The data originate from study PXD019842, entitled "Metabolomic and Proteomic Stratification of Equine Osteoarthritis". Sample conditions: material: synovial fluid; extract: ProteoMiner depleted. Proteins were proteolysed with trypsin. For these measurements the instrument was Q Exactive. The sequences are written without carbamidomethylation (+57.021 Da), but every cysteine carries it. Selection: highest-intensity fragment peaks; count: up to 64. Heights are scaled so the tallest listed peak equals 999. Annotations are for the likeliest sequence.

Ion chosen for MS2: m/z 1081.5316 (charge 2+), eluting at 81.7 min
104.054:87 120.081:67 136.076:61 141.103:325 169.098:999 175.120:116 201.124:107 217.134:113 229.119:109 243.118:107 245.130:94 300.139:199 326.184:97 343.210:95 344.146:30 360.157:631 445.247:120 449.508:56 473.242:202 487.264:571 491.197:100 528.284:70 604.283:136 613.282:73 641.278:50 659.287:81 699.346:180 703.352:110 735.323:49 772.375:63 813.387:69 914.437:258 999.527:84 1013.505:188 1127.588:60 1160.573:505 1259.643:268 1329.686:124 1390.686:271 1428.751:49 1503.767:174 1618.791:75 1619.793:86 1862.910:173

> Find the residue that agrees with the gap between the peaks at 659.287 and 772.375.
The difference is 113.088, which corresponds to leucine or isoleucine (L/I), residue mass 113.084.

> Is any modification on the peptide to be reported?
No, there is none to report.

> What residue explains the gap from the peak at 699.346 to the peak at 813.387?
The match is asparagine (N): gap 114.041, residue mass 114.043.

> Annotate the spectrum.
y1 +R	175.12
y3 +PA	343.21
y5 +GS	487.26
y7 +PD	699.35
y8 +N	813.39
y9 +T	914.44
y10 +V	1013.51
y11 +F	1160.57
y12 +V	1259.64
y13 +M	1390.69
y14 +L	1503.77
y15 +D	1618.79
y17 +PF	1862.91
b2 +PA	169.10
b3 +M	300.14
b6 +PFD	659.29
b7 +L	772.38
y3-NH3	326.18
b6-H2O	641.28
a2	141.10
int(VT)	201.12
int(PF-CO)	217.13
int(DL)	229.12
int(PF)	245.13
int(PFD)	360.16
int(PFDL)	473.24
int(MPFD)	491.20
int(PFDLM)	604.28
int(PFDLMV)	703.35
immonium M	104.05
immonium F	120.08
y15 M+1	1619.79

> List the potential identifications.
PAMPFDLMVFVTNPDGSPAR
Probability: 99%

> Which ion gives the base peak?
The m/z 169.098 peak is b2, meaning the first 2 residues (PA), charge 1+.